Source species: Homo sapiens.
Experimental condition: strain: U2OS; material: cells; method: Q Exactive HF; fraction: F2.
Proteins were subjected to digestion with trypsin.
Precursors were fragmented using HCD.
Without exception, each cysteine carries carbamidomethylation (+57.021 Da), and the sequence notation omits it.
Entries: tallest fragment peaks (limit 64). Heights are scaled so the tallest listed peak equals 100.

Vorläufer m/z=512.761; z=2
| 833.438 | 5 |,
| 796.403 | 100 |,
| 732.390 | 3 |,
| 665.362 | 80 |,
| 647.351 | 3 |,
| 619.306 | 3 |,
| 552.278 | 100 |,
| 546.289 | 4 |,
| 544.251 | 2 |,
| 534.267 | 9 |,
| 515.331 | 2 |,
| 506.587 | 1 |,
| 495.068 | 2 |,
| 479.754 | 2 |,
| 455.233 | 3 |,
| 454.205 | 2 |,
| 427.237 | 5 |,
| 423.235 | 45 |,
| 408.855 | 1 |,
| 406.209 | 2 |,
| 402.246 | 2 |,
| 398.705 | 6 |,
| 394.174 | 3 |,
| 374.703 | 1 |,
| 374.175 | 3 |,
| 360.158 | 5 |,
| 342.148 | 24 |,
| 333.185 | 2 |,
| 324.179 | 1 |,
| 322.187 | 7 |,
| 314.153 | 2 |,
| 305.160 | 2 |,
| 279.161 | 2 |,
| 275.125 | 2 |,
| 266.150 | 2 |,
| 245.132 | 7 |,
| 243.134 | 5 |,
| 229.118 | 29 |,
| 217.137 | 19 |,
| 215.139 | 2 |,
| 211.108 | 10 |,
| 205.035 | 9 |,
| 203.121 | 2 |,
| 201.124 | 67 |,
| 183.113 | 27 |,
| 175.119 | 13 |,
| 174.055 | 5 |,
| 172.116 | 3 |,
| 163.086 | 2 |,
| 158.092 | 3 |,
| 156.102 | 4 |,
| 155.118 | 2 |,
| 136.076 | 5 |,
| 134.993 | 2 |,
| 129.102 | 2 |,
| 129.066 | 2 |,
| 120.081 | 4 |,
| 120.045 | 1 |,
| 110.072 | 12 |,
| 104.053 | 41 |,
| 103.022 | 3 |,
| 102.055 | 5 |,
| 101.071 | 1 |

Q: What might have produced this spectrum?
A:
1. EVMLETFR | 99%

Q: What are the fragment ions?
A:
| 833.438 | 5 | ?,
| 796.403 | 100 | y6,
| 732.390 | 3 | ?,
| 665.362 | 80 | y5,
| 647.351 | 3 | y5-H2O,
| 619.306 | 3 | ?,
| 552.278 | 100 | y4,
| 546.289 | 4 | ?,
| 544.251 | 2 | ?,
| 534.267 | 9 | y4-H2O,
| 515.331 | 2 | ?,
| 506.587 | 1 | ?,
| 495.068 | 2 | ?,
| 479.754 | 2 | ?,
| 455.233 | 3 | b4-H2O,
| 454.205 | 2 | ?,
| 427.237 | 5 | ?,
| 423.235 | 45 | y3,
| 408.855 | 1 | ?,
| 406.209 | 2 | y3-NH3,
| 402.246 | 2 | ?,
| 398.705 | 6 | y6++,
| 394.174 | 3 | ?,
| 374.703 | 1 | ?,
| 374.175 | 3 | MLE internal,
| 360.158 | 5 | b3,
| 342.148 | 24 | b3-H2O,
| 333.185 | 2 | y5++,
| 324.179 | 1 | y5-H2O++,
| 322.187 | 7 | y2,
| 314.153 | 2 | ?,
| 305.160 | 2 | y2-NH3,
| 279.161 | 2 | ?,
| 275.125 | 2 | ?,
| 266.150 | 2 | ?,
| 245.132 | 7 | ML internal,
| 243.134 | 5 | LE internal,
| 229.118 | 29 | b2,
| 217.137 | 19 | ML-CO internal,
| 215.139 | 2 | LE-CO internal,
| 211.108 | 10 | b2-H2O,
| 205.035 | 9 | ?,
| 203.121 | 2 | ?,
| 201.124 | 67 | a2,
| 183.113 | 27 | ?,
| 175.119 | 13 | y1,
| 174.055 | 5 | ?,
| 172.116 | 3 | ?,
| 163.086 | 2 | ?,
| 158.092 | 3 | y1-NH3,
| 156.102 | 4 | ?,
| 155.118 | 2 | ?,
| 136.076 | 5 | ?,
| 134.993 | 2 | ?,
| 129.102 | 2 | ?,
| 129.066 | 2 | ?,
| 120.081 | 4 | imm. F,
| 120.045 | 1 | ?,
| 110.072 | 12 | ?,
| 104.053 | 41 | imm. M,
| 103.022 | 3 | ?,
| 102.055 | 5 | a1,
| 101.071 | 1 | ?

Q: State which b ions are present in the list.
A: b2 and b3.

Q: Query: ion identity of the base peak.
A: Peak m/z 796.403 -> y6: the last 6 residues (MLETFR), charge 1+.

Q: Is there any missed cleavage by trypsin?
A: No.